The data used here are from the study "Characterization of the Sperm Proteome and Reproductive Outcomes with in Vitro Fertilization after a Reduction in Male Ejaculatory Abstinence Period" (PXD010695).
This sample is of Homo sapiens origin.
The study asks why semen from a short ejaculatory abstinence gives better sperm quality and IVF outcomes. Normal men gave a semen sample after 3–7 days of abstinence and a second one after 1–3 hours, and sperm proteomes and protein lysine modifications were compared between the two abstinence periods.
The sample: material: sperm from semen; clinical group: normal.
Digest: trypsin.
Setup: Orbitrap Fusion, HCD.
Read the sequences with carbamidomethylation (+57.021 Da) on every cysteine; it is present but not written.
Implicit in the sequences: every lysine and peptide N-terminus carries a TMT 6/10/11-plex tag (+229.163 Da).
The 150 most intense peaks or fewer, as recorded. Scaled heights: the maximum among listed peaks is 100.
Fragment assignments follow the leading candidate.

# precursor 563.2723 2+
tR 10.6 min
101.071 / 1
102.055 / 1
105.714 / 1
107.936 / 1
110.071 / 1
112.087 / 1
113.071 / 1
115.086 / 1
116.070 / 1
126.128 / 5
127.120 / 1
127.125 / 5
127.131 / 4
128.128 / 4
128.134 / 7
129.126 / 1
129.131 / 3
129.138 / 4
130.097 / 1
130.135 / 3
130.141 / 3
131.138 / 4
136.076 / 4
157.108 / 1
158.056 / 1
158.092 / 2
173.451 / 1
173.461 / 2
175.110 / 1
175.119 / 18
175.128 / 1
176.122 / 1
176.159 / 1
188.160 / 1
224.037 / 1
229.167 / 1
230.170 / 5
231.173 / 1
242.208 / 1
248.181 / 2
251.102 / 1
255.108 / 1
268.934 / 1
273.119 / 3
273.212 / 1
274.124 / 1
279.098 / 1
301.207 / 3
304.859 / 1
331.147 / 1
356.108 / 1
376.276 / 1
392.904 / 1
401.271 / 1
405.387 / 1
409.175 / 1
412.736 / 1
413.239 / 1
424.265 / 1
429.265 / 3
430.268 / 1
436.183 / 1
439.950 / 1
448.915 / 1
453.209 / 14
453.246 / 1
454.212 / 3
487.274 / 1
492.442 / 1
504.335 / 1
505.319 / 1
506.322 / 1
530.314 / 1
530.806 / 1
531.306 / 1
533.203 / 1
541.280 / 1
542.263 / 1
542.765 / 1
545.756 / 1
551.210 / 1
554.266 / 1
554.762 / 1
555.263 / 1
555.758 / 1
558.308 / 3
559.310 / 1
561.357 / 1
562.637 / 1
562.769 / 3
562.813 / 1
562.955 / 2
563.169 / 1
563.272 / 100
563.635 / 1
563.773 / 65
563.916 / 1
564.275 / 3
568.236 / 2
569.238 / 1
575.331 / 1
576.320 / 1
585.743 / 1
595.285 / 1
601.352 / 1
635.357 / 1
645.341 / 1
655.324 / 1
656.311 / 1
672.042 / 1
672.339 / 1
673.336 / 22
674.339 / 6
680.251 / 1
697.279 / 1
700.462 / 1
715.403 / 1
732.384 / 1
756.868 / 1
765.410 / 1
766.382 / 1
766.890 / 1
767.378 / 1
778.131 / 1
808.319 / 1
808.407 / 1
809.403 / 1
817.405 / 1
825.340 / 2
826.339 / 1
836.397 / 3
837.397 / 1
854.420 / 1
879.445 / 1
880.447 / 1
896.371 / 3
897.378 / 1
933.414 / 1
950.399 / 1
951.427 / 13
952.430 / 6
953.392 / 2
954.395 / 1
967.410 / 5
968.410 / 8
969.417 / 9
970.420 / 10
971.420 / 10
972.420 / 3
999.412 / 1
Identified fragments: 101.07 -> imm. Q; 102.06 -> imm. E; 112.09 -> imm. R-NH3; 126.13 -> reporter ion; 127.12 -> reporter ion; 127.13 -> reporter ion; 127.13 -> reporter ion; 128.13 -> reporter ion; 128.13 -> reporter ion; 129.13 -> reporter ion; 129.13 -> reporter ion; 129.14 -> reporter ion; 130.14 -> reporter ion; 130.14 -> reporter ion; 131.14 -> reporter ion; 136.08 -> imm. Y; 157.11 -> y1-H2O; 158.09 -> y1-NH3; 175.12 -> y1; 176.12 -> y1 iso1; 230.17 -> cleaved tag; 231.17 -> cleaved tag iso1; 251.10 -> internal DY-CO; 273.12 -> y2-NH3; 273.21 -> a1; 274.12 -> y2-NH3 iso1; 279.10 -> internal DY; 301.21 -> b1; 401.27 -> a2; 429.27 -> b2; 430.27 -> b2 iso1; 436.18 -> y3-NH3; 453.21 -> y3; 454.21 -> y3 iso1; 530.31 -> a3; 541.28 -> b3-NH3; 551.21 -> y4-NH3; 554.27 -> p-H2O++; 554.76 -> p-NH3++; 555.26 -> p-NH3++ iso1; 558.31 -> b3; 559.31 -> b3 iso1; 563.27 -> p++; 563.77 -> p++ iso1; 564.28 -> p++ iso2; 568.24 -> y4; 569.24 -> y4 iso1; 645.34 -> a4; 655.32 -> b4-H2O; 656.31 -> b4-NH3; 673.34 -> b4; 674.34 -> b4 iso1; 680.25 -> y5-NH3; 697.28 -> y5; 808.41 -> a5; 809.40 -> a5 iso1; 825.34 -> y6; 826.34 -> y6 iso1; 836.40 -> b5; 837.40 -> b5 iso1; 933.41 -> b6-H2O; 951.43 -> b6; 952.43 -> b6 iso1
Proposed peptides:
1. AQEDYDR | near certain, 99%
Calculated monoisotopic mass: 1124.5301 Da
Precursor error: -0.1 ppm
Matched intensity: 79%
Cleavages seen: 6 of 6
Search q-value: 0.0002
Source protein: Enkurin (ENKUR, Q8TC29)
Protein positions: 168-174
Taxon: Homo sapiens
Observed mass: 1124.530 Da
Order not shown by the fragments: none